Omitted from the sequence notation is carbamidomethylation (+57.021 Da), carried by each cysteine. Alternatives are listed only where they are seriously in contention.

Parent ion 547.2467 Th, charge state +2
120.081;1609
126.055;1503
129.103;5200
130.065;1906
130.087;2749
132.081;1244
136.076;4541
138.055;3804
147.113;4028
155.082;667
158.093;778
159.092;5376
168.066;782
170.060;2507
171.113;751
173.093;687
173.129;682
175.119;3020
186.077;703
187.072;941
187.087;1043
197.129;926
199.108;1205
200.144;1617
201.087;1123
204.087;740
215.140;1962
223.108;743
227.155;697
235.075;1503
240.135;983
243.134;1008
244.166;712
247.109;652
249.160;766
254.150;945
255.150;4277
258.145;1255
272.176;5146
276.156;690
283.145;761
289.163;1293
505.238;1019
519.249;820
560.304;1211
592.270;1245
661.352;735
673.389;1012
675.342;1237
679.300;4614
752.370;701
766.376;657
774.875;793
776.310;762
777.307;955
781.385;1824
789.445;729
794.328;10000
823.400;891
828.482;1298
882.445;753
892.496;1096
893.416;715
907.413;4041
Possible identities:
* WLDSSSENR: almost certain, 99%
Theoretical neutral mass: 1092.4836 Da
Precursor mass error: -4.3 ppm
Share of listed intensity explained: 34%
Backbone bonds with an ion: 7 of 8
Protein match: Mitochondrial antiviral-signaling protein (MAVS, Q7Z434)
Stretches of unproven order: S6-E7
Ions assigned:
120.081;1609 [unknown]
126.055;1503 [unknown]
129.103;5200 [unknown]
130.065;1906 [unknown]
130.087;2749 [unknown]
132.081;1244 [unknown]
136.076;4541 [unknown]
138.055;3804 [unknown]
147.113;4028 [unknown]
155.082;667 [unknown]
158.093;778 [y1-NH3]
159.092;5376 [W immonium]
168.066;782 [unknown]
170.060;2507 [unknown]
171.113;751 [unknown]
173.093;687 [unknown]
173.129;682 [unknown]
175.119;3020 [y1]
186.077;703 [unknown]
187.072;941 [unknown]
187.087;1043 [unknown]
197.129;926 [unknown]
199.108;1205 [unknown]
200.144;1617 [unknown]
201.087;1123 [unknown]
204.087;740 [unknown]
215.140;1962 [unknown]
223.108;743 [unknown]
227.155;697 [unknown]
235.075;1503 [unknown]
240.135;983 [unknown]
243.134;1008 [unknown]
244.166;712 [unknown]
247.109;652 [unknown]
249.160;766 [unknown]
254.150;945 [unknown]
255.150;4277 [unknown]
258.145;1255 [unknown]
272.176;5146 [a2]
276.156;690 [unknown]
283.145;761 [unknown]
289.163;1293 [y2]
505.238;1019 [y4]
519.249;820 [unknown]
560.304;1211 [unknown]
592.270;1245 [y5]
661.352;735 [unknown]
673.389;1012 [unknown]
675.342;1237 [unknown]
679.300;4614 [y6]
752.370;701 [unknown]
766.376;657 [unknown]
774.875;793 [unknown]
776.310;762 [unknown]
777.307;955 [y7-NH3]
781.385;1824 [unknown]
789.445;729 [unknown]
794.328;10000 [y7]
823.400;891 [unknown]
828.482;1298 [unknown]
882.445;753 [unknown]
892.496;1096 [unknown]
893.416;715 [unknown]
907.413;4041 [y8]

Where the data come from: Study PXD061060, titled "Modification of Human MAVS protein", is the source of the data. The material is from Homo sapiens. The study maps succination sites on the human MAVS protein. MAVS was expressed in HEK293 cells, immunoprecipitated, gel-purified and digested with trypsin for LC-MS/MS identification of modified residues. Recorded for this sample: strain: HEK293; material: immunoprecipitated MAVS protein gel band; genotype: MAVS overexpression (plasmid transfection); time: 24 h after transfection; extract: MAVS immunoprecipitation, in-gel trypsin digest. Proteins were cut into peptides with trypsin. Mass spectrometer: Orbitrap Exploris 480. Fragmentation method: HCD.